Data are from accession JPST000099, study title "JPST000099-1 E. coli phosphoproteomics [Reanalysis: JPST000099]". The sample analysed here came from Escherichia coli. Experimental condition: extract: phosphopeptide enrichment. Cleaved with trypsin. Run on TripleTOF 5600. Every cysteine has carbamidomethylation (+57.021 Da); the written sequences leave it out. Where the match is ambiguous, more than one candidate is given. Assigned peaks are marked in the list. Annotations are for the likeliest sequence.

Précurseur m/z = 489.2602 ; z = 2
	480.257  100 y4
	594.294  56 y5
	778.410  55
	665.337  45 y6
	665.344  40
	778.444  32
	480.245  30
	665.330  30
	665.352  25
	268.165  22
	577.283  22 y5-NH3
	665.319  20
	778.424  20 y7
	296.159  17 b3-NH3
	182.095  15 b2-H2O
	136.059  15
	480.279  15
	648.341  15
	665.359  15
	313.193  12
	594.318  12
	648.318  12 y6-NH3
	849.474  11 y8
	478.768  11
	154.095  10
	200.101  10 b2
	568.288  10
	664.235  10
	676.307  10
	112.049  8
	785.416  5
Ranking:
1) QAIANSFAR (near certain)
PTMs: none
Organism: Escherichia coli
Observed mass: 976.506 Da
Stretches of unproven order: S6-R9